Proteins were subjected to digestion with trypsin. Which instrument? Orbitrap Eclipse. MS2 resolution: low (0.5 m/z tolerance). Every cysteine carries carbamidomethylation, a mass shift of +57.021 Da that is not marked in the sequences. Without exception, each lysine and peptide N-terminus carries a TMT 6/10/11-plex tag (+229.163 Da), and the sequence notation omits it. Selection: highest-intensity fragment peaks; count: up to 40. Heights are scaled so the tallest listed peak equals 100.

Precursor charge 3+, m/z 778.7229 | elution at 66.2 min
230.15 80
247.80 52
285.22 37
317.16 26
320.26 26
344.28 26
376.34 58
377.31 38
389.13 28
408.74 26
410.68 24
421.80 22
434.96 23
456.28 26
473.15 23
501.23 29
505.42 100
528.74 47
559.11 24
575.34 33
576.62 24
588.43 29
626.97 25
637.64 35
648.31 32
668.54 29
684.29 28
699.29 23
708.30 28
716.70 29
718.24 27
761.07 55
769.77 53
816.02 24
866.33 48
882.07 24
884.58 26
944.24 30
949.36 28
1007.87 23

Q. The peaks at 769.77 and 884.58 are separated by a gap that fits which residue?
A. Spacing 114.81 -> aspartate (D), residue mass 115.03.

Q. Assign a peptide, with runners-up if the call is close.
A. GTLFWDDGESIDTYEK
Estimated confidence: secure
Other candidates: none found

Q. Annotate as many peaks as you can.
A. 376.34 -> y1 | 501.23 -> b3 | 505.42 -> y2 | 626.97 -> y9-H2O^2 | 648.31 -> b4 | 668.54 -> y3 | 769.77 -> y4 | 884.58 -> y5 | 949.36 -> b6

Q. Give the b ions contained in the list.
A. b3, b4 and b6.